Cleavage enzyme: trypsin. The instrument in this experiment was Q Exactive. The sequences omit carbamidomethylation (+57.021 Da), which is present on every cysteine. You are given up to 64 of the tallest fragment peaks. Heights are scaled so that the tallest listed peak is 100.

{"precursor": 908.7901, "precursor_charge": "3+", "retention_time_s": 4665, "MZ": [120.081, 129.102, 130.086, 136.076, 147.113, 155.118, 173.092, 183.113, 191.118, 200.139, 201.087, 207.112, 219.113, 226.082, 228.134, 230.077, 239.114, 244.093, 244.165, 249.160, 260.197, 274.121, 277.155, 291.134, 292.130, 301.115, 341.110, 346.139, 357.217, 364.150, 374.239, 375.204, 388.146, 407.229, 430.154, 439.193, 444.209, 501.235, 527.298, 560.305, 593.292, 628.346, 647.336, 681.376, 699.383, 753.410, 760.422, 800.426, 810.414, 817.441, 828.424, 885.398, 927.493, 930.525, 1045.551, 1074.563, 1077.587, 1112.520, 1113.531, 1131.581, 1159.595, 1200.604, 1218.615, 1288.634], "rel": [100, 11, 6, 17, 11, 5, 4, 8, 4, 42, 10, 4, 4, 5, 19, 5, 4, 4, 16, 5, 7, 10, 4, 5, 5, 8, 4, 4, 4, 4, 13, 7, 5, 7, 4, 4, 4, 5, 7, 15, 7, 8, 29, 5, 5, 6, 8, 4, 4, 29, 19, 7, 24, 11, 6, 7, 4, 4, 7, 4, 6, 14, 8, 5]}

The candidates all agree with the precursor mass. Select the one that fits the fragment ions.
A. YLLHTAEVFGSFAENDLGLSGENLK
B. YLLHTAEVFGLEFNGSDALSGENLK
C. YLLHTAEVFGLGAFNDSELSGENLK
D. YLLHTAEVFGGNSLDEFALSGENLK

Choose A, YLLHTAEVFGSFAENDLGLSGENLK. b and y ion matches: 20 for A, 14 for B, 14 for C and 14 for D.

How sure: 99%
Explained peaks:
- 120.081: F immonium
- 200.139: NL-CO internal
- 817.441: y8
- 647.336: y6
- 927.493: b8
- 228.134: NL internal
- 828.424: b7
- 136.076: Y immonium
- 560.305: y5
- 1200.604: b11-H2O
- 374.239: y3
- 930.525: y9
- 147.113: y1
- 129.102: y1-H2O
- 274.121: FGS-H2O internal
- 201.087: AE internal
- 1218.615: b11
- 760.422: y7
- 628.346: b5
- 301.115: GEN internal
- 260.197: y2
- 527.298: b4
- 1074.563: b9
- 1159.595: y11
- 130.086: y1-NH3
- 1045.551: y10
- 699.383: b6
- 230.077: ND internal
- 249.160: a2
- 388.146: SGEN internal
- 1288.634: y12
- 226.082: EN-H2O internal
- 292.130: FGS internal
- 681.376: b6-H2O
- 219.113: FA internal
- 439.193: HTAE internal
- 244.093: EN internal
- 357.217: y3-NH3
- 430.154: AEND internal
- 1131.581: b10
- 800.426: a7
- 810.414: b7-H2O
- 239.114: HT internal
- 173.092: TA internal
- 277.155: b2
- 191.118: FA-CO internal